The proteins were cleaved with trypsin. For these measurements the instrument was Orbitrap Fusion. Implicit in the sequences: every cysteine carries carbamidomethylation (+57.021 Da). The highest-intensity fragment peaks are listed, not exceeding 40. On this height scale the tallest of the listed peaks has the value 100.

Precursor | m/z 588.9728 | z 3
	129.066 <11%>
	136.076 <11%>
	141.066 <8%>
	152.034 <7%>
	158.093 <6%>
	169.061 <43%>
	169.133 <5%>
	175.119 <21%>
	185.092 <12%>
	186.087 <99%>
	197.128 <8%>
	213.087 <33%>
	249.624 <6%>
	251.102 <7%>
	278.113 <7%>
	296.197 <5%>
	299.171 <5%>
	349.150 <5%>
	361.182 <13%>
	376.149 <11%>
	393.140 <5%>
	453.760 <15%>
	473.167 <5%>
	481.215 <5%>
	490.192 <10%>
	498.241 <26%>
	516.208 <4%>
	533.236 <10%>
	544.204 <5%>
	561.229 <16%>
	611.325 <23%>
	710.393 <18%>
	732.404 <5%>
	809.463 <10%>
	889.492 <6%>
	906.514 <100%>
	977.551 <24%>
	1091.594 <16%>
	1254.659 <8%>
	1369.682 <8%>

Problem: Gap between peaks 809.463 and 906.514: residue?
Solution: The gap equals 97.051 and corresponds to proline (P), which has a residue mass of 97.053.

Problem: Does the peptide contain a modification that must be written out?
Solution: None.

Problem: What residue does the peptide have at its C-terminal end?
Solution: Arginine [R].

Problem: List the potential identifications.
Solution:
1) GQLPDYNAPVVLHADR, 99%

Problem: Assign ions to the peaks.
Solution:
175.12 y1
361.18 y3
498.24 y4
249.62 y4^2
611.33 y5
710.39 y6
809.46 y7
906.51 y8
453.76 y8^2
977.55 y9
1091.59 y10
1254.66 y11
1369.68 y12
186.09 b2
299.17 b3
481.22 y4-NH3
889.49 y8-NH3
169.06 b2-NH3
158.09 a2
169.13 int(PV-CO)
185.09 int(PD-CO)
197.13 int(PV)
213.09 int(PD)
278.11 int(YN)
296.20 int(PVV)
349.15 int(YNA)
376.15 int(PDY)
393.14 int(DYN)
490.19 int(PDYN)
561.23 int(PDYNA)
136.08 immonium Y

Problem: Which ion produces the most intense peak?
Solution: The peak at m/z 906.514 comes from y8, that is, the last 8 residues (PVVLHADR), charge 1+.

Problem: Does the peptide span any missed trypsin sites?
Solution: It has none.

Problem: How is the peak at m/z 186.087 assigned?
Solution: m/z 186.087 = b2; the first 2 residues (GQ), charge 1+.

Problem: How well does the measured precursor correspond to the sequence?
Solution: The calculated m/z equals 588.9724; accordingly, the error equals +0.6 ppm.